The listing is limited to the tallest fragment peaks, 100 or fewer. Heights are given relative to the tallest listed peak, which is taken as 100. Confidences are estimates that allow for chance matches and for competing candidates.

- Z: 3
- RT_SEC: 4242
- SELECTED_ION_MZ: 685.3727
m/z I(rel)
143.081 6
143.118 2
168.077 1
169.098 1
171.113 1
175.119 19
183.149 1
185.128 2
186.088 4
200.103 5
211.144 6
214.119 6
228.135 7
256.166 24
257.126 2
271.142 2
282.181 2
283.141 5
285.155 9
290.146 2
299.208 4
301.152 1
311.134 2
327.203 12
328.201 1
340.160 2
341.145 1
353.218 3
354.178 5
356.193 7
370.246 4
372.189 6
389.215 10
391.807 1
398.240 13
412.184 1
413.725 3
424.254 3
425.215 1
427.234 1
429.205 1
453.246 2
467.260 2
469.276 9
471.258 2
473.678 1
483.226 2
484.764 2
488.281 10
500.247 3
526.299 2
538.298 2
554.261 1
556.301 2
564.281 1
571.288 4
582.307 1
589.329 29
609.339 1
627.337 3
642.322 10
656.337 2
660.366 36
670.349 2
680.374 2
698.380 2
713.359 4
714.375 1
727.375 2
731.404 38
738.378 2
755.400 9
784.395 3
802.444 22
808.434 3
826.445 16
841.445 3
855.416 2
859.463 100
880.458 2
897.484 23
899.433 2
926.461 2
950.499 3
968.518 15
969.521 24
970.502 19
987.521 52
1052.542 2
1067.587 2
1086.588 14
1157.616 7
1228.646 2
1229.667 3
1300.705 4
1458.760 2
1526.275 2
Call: AALAAAQSAAAAVQGAAATVVDR (confidence 95%)
Chemical formula: C86H148N28O30 | Calculated monoisotopic mass: 2053.0916 Da | Error: +2.3 ppm | Matched intensity: 83% | Bond coverage: 19 of 22 | From protein: tRNA-binding domain-containing protein (SMACR_01042, A0A8S8ZTN3) | Species: Sordaria macrospora | Precursor neutral mass: 2053.096 Da | Order taken from the database: Q7-A9
Fragment annotation:
  859.463 y9
  987.521 y10
  731.404 y7
  660.366 y6
  589.329 y5
  256.166 b3
  969.521 y10-H2O
  897.484 b11
  802.444 y8
  970.502 y10-NH3
  175.119 y1
  826.445 b10
  968.518 b12
  1086.588 y11
  398.240 b5
  327.203 b4
  488.281 y4
  389.215 y3
  755.400 b9
  469.276 b6
  285.155 internal-VQG
  356.193 internal-AVQG
  1157.616 y12
  228.135 internal-VQ
  372.189 y3-NH3
  143.081 b2
  214.119 internal-AAA
  200.103 internal-AQ
  370.246 a5
  186.088 internal-QG
  299.208 a4
  808.434 b10-H2O
  950.499 b12-H2O
  841.445 y9-H2O
  257.126 internal-QGA
  290.146 y2
  471.258 y4-NH3
  1067.587 b13
  143.118 internal-AV-CO
  185.128 internal-AL
  880.458 b11-NH3
  271.142 internal-AAQ
  738.378 b9-NH3
  171.113 internal-AV
  714.375 y7-NH3
  301.152 internal-SAAA

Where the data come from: The sample analysed here came from Sordaria macrospora. Sample conditions: strain: R19027 (wild type); genotype: wild type; genome: PRJNA391581; material: mycelium; time: 7 days; medium: BMM liquid medium; method: trypsin digestion, pH 8. Protein digestion was performed with trypsin.